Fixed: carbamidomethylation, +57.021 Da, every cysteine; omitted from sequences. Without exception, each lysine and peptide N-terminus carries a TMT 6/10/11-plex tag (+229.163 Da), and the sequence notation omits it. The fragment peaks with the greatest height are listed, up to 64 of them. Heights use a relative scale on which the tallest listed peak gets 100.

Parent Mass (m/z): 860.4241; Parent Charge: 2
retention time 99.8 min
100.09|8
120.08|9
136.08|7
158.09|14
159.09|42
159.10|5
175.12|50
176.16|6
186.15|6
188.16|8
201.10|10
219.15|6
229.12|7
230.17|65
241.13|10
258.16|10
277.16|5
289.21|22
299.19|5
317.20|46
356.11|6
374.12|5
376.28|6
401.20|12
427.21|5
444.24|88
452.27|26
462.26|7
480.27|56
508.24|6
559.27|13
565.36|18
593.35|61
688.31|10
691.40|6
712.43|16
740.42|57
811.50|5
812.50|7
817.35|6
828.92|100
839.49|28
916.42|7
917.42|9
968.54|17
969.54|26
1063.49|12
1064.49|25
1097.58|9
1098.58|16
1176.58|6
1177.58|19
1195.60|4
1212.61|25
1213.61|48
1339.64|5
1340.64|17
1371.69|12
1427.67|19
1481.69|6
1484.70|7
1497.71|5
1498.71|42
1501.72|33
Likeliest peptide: SYLFVEEDWM(+15.99)R (0.99)
PTMs: oxidation on M10
Calculated mass: 1718.8177 Da
Backbone bonds with an ion: 9 of 10
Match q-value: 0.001
Protein match: Uroporphyrinogen decarboxylase (URO-D) domain-containing protein (Dhaf_3885, B8FSB3)
Peaks accounted for: 444.24 y3-CH4SO, 230.17 cleaved tag, 593.35 b3, 740.42 b4, 480.27 b2, 175.12 y1, 317.20 b1, 159.09 imm(W), 839.49 b5, 452.27 a2, 1212.61 b8, 289.21 a1, 565.36 a3, 968.54 b6, 712.43 a4, 158.09 y1-NH3, 559.27 y4-CH4SO, 1063.49 y8-CH4SO, 688.31 y5-CH4SO, 258.16 y2-CH4SO, 120.08 imm(F), 1097.58 b7, 136.08 imm(Y), 916.42 y7-CH4SO, 462.26 b2-H2O, 1176.58 y9-CH4SO, 356.11 EED-H2O internal, 817.35 y6-CH4SO, 508.24 y3, 1339.64 y10-CH4SO, 811.50 a5, 374.12 EED internal

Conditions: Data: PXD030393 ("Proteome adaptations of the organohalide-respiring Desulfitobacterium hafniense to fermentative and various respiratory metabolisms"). In terms of species, the sample is from Desulfitobacterium hafniense DCB-2. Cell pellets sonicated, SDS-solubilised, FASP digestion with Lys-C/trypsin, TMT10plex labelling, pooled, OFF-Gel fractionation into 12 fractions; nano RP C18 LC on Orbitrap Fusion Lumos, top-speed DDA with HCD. The sample: strain: DCB-2; material: cells; extract: OFF-Gel peptide fraction; fraction: 01. The proteins underwent trypsin digestion. Precursors were fragmented using HCD; instrument: Orbitrap Fusion Lumos.